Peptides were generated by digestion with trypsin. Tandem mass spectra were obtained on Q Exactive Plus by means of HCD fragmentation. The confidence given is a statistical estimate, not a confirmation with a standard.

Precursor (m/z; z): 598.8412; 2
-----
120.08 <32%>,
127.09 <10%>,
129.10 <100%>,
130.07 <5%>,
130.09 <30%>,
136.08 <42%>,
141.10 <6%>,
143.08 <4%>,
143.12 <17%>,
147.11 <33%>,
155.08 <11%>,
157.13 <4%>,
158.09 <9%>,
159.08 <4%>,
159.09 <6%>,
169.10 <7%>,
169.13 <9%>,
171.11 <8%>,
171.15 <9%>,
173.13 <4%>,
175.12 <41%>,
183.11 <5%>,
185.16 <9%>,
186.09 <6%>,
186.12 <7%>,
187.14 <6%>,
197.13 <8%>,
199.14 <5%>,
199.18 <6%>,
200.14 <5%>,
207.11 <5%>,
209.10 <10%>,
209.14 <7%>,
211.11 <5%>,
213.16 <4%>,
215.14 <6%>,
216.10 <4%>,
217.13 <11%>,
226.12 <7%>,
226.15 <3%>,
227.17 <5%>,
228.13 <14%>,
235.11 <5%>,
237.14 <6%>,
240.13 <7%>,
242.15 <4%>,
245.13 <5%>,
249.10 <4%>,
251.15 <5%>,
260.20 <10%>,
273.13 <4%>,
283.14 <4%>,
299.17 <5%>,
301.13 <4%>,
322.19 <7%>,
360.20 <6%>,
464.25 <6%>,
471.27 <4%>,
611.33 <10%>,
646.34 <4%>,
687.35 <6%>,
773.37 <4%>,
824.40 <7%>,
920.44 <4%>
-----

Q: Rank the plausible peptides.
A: KGPFADAHLIK - 0.99

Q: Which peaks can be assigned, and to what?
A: {"147.11": "y1", "260.20": "y2", "186.12": "b2", "251.15": "b5++", "687.35": "b7", "824.40": "b8", "129.10": "y1-H2O", "130.09": "y1-NH3", "169.10": "b2-NH3", "322.19": "AHL internal", "120.08": "Imm-F"}

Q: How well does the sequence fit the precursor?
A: We calculate m/z 598.8429, so the error is -2.9 ppm.

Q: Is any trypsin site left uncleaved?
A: Yes: after K1 (1 in all).